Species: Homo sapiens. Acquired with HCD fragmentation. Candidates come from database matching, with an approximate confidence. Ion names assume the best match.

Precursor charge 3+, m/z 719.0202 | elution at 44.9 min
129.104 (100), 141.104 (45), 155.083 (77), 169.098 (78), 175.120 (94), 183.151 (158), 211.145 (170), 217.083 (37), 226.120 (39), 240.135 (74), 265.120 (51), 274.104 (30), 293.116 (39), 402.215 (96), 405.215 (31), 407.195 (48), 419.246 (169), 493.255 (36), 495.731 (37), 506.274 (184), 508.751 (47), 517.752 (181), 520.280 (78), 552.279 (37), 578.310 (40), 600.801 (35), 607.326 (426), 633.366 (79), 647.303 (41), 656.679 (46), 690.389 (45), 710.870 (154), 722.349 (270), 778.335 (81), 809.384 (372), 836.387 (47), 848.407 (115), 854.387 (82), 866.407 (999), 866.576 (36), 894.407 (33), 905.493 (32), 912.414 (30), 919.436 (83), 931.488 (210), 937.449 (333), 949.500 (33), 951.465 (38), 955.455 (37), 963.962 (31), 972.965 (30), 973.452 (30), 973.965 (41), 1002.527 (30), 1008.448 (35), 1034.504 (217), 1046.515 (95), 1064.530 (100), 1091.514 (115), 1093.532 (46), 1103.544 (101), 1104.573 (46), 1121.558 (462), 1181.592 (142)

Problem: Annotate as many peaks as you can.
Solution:
141.10,int. PA-CO
155.08,int. GP
169.10,int. PA
175.12,y1
183.15,a2
211.15,b2
217.08,int. TD
226.12,int. GPA
274.10,int. GTD
402.22,y3-NH3
407.20,int. PPPD
419.25,y3
506.27,y4
508.75,y10-H2O(2+)
517.75,y10(2+)
520.28,b5
607.33,y5
633.37,b6
690.39,b7
722.35,y6
809.38,y7
848.41,y8-H2O
866.41,y8
919.44,y9-H2O
931.49,b10-H2O
937.45,y9
949.50,b10
963.96,y20-H2O(2+)
972.97,y20(2+)
1034.50,y10
1046.52,b11-H2O
1064.53,b11
1091.51,y11
1103.54,b12-H2O
1121.56,b12

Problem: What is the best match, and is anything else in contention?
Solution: LPPPDLGTGTDGPAGSDTSPFR
Certainty: 0.99

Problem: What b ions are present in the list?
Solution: b2, b5, b6, b7, b10, b11 and b12.

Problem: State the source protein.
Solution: tRNA (adenine(58)-N(1))-methyltransferase catalytic subunit TRMT61A (TRMT61A, Q96FX7), residues 245 to 266.